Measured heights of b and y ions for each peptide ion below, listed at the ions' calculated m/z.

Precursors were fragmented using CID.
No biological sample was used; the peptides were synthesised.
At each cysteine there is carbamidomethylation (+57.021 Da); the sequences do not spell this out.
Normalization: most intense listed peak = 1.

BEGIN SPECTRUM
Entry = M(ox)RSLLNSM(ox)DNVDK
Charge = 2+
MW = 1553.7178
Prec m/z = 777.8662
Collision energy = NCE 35
m/z;intensità;assegnazione
262.140;0.200;y2
475.251;0.600;y4
504.260;0.100;b4
590.278;0.300;y5
617.344;0.300;b5
647.300;0.200;b11^2+
704.348;0.700;y12^2+
731.387;0.300;b6
737.313;1.000;y6
938.388;0.200;y8
1080.481;0.400;b9
1293.593;0.100;b11
1408.620;0.300;b12
END SPECTRUM

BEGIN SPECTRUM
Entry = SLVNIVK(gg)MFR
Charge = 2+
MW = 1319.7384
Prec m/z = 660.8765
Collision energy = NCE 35
m/z;intensità;assegnazione
201.123;0.100;b2
300.192;0.100;b3
322.187;0.180;y2
397.721;0.060;y5^2+
414.235;0.150;b4
434.766;0.050;b7^2+
453.228;0.430;y3
454.263;0.140;y6^2+
500.286;0.060;b8^2+
511.284;0.410;y7^2+
527.319;0.330;b5
560.818;0.500;y8^2+
573.821;0.100;b9^2+
617.360;0.310;y9^2+
626.387;0.220;b6
695.366;0.500;y4
794.434;1.000;y5
868.525;0.140;b7
907.518;0.180;y6
999.566;0.140;b8
1021.561;0.310;y7
1120.630;0.060;y8
1146.634;0.140;b9
1233.714;0.010;y9
END SPECTRUM

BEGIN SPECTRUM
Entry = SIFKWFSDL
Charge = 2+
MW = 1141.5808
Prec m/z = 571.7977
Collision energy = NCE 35
m/z;intensità;assegnazione
201.123;0.220;b2
247.129;0.050;y2
334.161;0.110;y3
348.192;0.060;b3
405.221;0.010;b6^2+
471.740;0.110;y7^2+
476.287;0.090;b4
481.229;0.090;y4
506.250;0.220;b8^2+
528.282;0.020;y8^2+
662.366;0.080;b5
667.309;0.100;y5
795.404;0.090;y6
809.434;0.260;b6
896.466;0.110;b7
942.472;1.000;y7
1011.493;0.170;b8
END SPECTRUM

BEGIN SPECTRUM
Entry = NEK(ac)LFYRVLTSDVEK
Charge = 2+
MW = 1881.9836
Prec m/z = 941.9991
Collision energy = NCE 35
m/z;intensità;assegnazione
276.155;0.050;y2
375.224;0.280;y3
396.211;0.060;y7^2+
414.198;0.260;b3
490.251;0.130;y4
497.261;0.070;b7^2+
523.796;0.010;y9^2+
527.282;0.070;b4
546.795;0.060;b8^2+
577.283;0.240;y5
603.338;0.060;b9^2+
653.861;0.080;b10^2+
674.351;0.060;b5
678.330;0.480;y6
678.862;0.080;y11^2+
697.377;0.020;b11^2+
735.404;0.030;y12^2+
754.891;0.080;b12^2+
791.415;0.170;y7
804.425;0.030;b13^2+
820.456;0.590;y13^2+
837.414;0.050;b6
868.946;0.050;b14^2+
884.978;0.080;y14^2+
890.483;0.150;y8
993.515;0.180;b7
1046.584;0.160;y9
1092.584;0.290;b8
1205.668;1.000;b9
1209.647;0.190;y10
1306.715;0.410;b10
1356.716;0.280;y11
1393.747;0.210;b11
1469.800;0.150;y12
1508.774;0.820;b12
1607.843;0.480;b13
1639.905;0.020;y13
1736.885;0.360;b14
END SPECTRUM

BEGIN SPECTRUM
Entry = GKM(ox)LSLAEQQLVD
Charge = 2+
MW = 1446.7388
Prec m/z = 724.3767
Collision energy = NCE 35
m/z;intensità;assegnazione
233.113;0.030;y2
333.159;0.020;b3
346.197;0.030;y3
423.723;0.010;b8^2+
446.243;0.080;b4
474.256;0.080;y4
487.752;0.020;b9^2+
533.275;0.080;b5
551.782;0.110;b10^2+
602.314;0.120;y5
608.324;0.360;b11^2+
646.359;0.230;b6
657.858;1.000;b12^2+
695.866;0.300;y12^2+
717.396;0.110;b7
802.394;0.140;y7
846.439;0.150;b8
915.478;0.110;y8
974.498;0.100;b9
1002.510;0.090;y9
1102.556;0.100;b10
1115.594;0.040;y10
1215.640;0.120;b11
1262.630;0.020;y11
END SPECTRUM

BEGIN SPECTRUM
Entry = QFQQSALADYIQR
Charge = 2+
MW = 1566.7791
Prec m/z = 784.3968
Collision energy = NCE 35
m/z;intensità;assegnazione
276.134;0.045;b2
303.178;0.114;y2
404.193;0.114;b3
416.262;0.182;y3
518.775;0.023;y9^2+
532.251;0.068;b4
579.325;0.409;y4
582.804;0.045;y10^2+
619.283;0.068;b5
646.833;0.068;y11^2+
690.321;0.136;b6
694.352;0.614;y5
720.367;0.205;y12^2+
765.389;1.000;y6
803.405;0.114;b7
874.442;0.159;b8
878.473;0.636;y7
949.510;0.409;y8
989.469;0.114;b9
1036.542;0.432;y9
1152.532;0.068;b10
1164.601;0.205;y10
1265.616;0.091;b11
1292.659;0.159;y11
1393.675;0.045;b12
END SPECTRUM

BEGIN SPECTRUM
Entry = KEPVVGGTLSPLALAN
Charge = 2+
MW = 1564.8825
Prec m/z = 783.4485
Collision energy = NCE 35
m/z;intensità;assegnazione
258.145;0.020;b2
317.182;0.030;y3
388.219;0.020;y4
441.258;0.020;b9^2+
454.266;0.110;b4
484.774;0.020;b10^2+
553.334;0.260;b5
589.843;0.050;b12^2+
598.356;0.180;y6
610.356;0.060;b6
625.361;0.180;b13^2+
667.377;0.140;b7
681.903;0.610;b14^2+
685.388;0.140;y7
717.422;1.000;b15^2+
768.425;0.120;b8
798.472;0.020;y8
881.509;0.240;b9
899.520;0.020;y9
956.541;0.030;y10
968.541;0.370;b10
1013.563;0.100;y11
1065.594;0.010;b11
1112.631;0.080;y12
1178.678;0.140;b12
1249.715;0.200;b13
1308.752;0.070;y14
1362.799;0.040;b14
END SPECTRUM